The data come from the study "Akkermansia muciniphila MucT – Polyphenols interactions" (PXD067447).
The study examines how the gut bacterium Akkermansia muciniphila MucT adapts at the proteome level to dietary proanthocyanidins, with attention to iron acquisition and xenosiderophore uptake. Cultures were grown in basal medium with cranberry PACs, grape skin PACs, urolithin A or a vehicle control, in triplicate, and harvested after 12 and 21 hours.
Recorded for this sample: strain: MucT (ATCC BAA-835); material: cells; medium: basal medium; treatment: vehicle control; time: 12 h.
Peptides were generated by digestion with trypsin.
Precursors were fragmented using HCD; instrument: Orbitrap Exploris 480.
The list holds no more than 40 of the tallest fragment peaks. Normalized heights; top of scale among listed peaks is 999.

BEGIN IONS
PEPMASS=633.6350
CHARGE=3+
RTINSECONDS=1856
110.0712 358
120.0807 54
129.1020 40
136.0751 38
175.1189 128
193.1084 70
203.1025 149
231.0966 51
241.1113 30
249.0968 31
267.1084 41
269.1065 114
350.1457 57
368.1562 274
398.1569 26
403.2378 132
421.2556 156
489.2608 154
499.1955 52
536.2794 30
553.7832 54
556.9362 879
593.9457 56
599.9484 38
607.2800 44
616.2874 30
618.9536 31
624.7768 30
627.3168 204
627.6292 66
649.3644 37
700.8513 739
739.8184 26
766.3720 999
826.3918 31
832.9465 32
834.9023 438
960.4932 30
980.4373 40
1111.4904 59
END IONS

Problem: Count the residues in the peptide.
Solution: Residue count: 15.

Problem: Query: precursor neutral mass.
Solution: The calculation (m/z − 1.00728) × 3 returns 1897.883 Da.

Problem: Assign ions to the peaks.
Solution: 766.3720 is y12++ | 556.9362 is y13+++ | 700.8513 is y11++ | 834.9023 is y13++ | 110.0712 is H immonium | 368.1562 is b3+ | 627.3168 is y10++ | 421.2556 is y3+ | 489.2608 is y8++ | 203.1025 is a2+ | 403.2378 is y6++ | 175.1189 is y1+ | 269.1065 is int. HM | 627.6292 is parent-H2O+++ | 350.1457 is b3-H2O+ | 553.7832 is y9++ | 120.0807 is F immonium | 499.1955 is b4+ | 231.0966 is b2+ | 267.1084 is int. EH | 599.9484 is y14+++ | 649.3644 is y5+ | 826.3918 is y13-NH3++ | 249.0968 is int. EH-H2O | 241.1113 is int. HM-CO | 536.2794 is y4+ | 960.4932 is y8-NH3+ | 739.8184 is b12++

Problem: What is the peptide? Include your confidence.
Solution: TEHMFFEGDRIDFVR (confidence 0.99)